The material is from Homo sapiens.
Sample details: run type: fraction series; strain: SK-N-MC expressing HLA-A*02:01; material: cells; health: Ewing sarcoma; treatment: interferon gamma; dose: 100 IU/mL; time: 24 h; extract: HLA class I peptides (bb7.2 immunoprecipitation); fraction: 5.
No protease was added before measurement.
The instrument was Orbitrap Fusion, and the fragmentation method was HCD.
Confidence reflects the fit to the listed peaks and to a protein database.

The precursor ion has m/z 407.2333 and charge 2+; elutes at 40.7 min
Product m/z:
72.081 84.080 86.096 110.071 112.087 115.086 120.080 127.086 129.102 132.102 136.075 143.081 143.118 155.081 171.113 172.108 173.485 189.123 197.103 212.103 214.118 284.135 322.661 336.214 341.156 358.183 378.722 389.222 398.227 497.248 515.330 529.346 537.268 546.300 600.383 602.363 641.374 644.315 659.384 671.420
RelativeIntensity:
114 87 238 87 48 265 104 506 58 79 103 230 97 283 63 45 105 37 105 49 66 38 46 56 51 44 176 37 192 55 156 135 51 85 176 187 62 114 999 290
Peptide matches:
1. GPGSGRLGL (0.99)
Molecular formula: C34H60N12O11 | Theoretical neutral mass: 812.4505 Da | Precursor error: +2.0 ppm | Share of listed intensity explained: 55% | From protein: Ankyrin repeat domain-containing protein 63 (ANKRD63, C9JTQ0) | Residues the ladder does not order: G5-L7
Ion assignments:
- Imm-L/I, 86.096
- Imm-R-NH3, 112.087
- a2+, 127.086
- y1+, 132.102
- b2+, 155.081
- y2-H2O+, 171.113
- y2+, 189.123
- b3+, 212.103
- internal-GSGR, 358.183
- y8++, 378.722
- parent-H2O++, 398.227
- y5+, 515.330
- y6+, 602.363
- y7-H2O+, 641.374
- y7+, 659.384